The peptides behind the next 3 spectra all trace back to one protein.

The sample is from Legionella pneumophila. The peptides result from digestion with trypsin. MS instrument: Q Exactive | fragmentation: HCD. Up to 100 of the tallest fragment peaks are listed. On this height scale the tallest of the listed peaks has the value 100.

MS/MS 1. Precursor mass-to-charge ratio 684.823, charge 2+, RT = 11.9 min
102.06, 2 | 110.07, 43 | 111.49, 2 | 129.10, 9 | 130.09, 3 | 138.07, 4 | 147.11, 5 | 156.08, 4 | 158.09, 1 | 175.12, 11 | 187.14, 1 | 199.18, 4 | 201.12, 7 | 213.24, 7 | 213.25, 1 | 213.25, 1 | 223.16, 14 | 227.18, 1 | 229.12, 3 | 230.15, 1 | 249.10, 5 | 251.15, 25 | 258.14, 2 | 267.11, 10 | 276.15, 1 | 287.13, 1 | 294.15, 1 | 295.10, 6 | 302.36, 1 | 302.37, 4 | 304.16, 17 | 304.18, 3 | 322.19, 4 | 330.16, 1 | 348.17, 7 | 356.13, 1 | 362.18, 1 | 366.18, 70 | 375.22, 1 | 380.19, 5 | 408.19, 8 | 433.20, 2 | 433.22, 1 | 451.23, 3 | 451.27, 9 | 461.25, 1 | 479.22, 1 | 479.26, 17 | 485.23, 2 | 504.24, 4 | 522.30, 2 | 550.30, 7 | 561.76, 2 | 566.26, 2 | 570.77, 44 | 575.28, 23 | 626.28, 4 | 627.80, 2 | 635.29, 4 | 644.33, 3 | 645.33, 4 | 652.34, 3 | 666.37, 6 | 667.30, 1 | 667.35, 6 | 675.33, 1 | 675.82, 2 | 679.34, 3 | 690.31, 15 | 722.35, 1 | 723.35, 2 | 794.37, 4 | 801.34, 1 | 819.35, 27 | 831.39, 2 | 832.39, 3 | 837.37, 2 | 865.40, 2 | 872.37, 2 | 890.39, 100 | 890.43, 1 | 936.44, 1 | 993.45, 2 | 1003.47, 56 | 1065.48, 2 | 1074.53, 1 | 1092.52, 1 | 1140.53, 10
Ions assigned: y8 890.39, b3 366.18, y9 1003.47, y10 2+ 570.77, immonium H 110.07, y7 819.35, int. HL 251.15, y5 575.28, b4 479.26, y2 304.16, y6 690.31, int. HL-CO 223.16, y1 175.12, int. EH 267.11, y10 1140.53, a4 451.27, b3-H2O 348.17, b5 550.30, a2 201.12, int. EHL 380.19, int. EH-H2O 249.10, int. HLA 322.19, b7 794.37, y11 2+ 635.29, y11-H2O 2+ 626.28, y4 504.24, b2 229.12, b6 679.34, int. EHLA 451.23, a5 522.30, y10-H2O 2+ 561.76, y3 433.20, immonium E 102.06, parent-H2O 2+ 675.82, b8 865.40, b10 1065.48, y8-H2O 872.37, int. EHL-H2O 362.18, y7-H2O 801.34, b9 936.44, y2-NH3 287.13, b4-H2O 461.25, y1-NH3 158.09
Candidate peptides:
  VEHLAEDAAEER: high

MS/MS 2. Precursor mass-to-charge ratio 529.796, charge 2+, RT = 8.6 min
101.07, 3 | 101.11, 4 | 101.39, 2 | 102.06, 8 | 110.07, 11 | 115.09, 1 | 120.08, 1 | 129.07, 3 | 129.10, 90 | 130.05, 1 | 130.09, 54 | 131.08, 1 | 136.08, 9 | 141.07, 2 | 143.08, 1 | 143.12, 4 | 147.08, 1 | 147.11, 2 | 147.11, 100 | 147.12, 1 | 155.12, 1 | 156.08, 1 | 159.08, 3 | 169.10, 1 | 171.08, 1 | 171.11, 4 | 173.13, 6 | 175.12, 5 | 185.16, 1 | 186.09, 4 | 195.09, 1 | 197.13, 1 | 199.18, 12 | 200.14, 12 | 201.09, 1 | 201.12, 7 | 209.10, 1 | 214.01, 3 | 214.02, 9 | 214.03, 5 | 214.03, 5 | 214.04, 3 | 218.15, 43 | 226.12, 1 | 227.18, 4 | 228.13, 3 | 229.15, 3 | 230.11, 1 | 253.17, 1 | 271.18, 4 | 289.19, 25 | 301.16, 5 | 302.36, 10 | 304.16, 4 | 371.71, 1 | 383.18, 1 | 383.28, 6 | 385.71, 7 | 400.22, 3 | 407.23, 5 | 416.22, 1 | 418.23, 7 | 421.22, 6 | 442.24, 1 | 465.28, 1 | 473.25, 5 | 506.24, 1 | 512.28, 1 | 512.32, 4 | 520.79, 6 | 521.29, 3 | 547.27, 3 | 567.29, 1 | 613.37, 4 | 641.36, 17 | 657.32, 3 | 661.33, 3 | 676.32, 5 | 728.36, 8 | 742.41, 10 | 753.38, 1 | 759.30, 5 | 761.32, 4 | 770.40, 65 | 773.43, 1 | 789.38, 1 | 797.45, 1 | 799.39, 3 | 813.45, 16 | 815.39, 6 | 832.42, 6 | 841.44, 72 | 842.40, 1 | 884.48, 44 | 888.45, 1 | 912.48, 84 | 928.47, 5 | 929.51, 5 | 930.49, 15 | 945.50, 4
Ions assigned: y1 147.11, y1-H2O 129.10, b8 912.48, b7 841.44, b6 770.40, y1-NH3 130.09, a8 884.48, y2 218.15, y3 289.19, b5 641.36, a7 813.45, y2-H2O 200.14, a2 199.18, a6 742.41, immonium E 102.06, y4 418.23, b6 2+ 385.71, y2-NH3 201.12, b7 2+ 421.22, parent-H2O 2+ 520.79, y7 832.42, b3 383.28, y7-NH3 815.39, y6 676.32, y8 2+ 473.25, y8-NH3 928.47, a5 613.37, b2 227.18, b4 512.32, y3-H2O 271.18, y8 945.50, immonium K 101.11, y4-H2O 400.22, parent-NH3 2+ 521.29, y5 547.27, int. EA 201.09, int. AA 143.08, int. AA-CO 115.09, b6-NH3 753.38
Candidate peptides:
  ILREEEAAK: high

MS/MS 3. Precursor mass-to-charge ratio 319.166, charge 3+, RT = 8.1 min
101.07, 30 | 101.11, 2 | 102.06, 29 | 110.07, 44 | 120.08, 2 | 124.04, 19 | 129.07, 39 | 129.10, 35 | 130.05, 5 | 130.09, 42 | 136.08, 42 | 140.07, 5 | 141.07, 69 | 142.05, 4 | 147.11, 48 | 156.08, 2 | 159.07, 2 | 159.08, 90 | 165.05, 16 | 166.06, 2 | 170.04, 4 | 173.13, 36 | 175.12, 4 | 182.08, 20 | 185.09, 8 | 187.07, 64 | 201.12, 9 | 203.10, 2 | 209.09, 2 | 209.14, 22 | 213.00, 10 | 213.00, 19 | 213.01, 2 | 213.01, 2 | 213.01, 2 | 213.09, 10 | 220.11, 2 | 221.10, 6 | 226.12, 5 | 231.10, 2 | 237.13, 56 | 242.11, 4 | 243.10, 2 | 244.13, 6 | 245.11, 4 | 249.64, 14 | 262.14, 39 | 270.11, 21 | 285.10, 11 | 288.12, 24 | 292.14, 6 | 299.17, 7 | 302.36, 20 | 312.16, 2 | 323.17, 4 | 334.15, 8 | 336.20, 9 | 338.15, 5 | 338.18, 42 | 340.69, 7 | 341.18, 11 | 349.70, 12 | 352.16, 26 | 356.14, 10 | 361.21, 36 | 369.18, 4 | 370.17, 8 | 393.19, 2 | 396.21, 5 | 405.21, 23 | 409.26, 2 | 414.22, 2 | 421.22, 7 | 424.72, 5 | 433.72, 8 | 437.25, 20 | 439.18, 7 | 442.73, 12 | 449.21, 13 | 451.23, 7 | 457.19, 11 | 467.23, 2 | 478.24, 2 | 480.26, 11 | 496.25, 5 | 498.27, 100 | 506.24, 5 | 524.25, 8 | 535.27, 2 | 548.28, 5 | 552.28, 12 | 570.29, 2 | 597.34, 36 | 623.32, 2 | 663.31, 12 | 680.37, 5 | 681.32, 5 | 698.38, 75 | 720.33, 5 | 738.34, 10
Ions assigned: y4 498.27, y6 698.38, y1 147.11, immonium H 110.07, y1-NH3 130.09, int. TVH 338.18, y2 262.14, b2 129.07, y5 597.34, y3 361.21, y1-H2O 129.10, a2 101.07, immonium E 102.06, int. HVD 352.16, int. GET 288.12, y7-H2O 2+ 405.21, int. GET-H2O 270.11, int. TVHV 437.25, y4 2+ 249.64, y8 2+ 442.73, y6 2+ 349.70, y4-H2O 480.26, y6-NH3 2+ 341.18, int. VHV 336.20, y8-H2O 2+ 433.72, y5 2+ 299.17, int. VHVD 451.23, y6-H2O 2+ 340.69, y2-H2O 244.13, y6-H2O 680.37, y2-NH3 245.11, immonium K 101.11, int. ETVH 467.23, y7 2+ 414.22
Candidate peptides:
  AGETVHVDK: high

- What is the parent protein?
  ATP-dependent protease ATPase subunit HslU (hslU, Q5ZXU0).

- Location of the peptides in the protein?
  VEHLAEDAAEER (119-130), ILREEEAAK (221-229), AGETVHVDK (412-420).

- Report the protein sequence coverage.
  7% of the protein: 30 of 441 residues.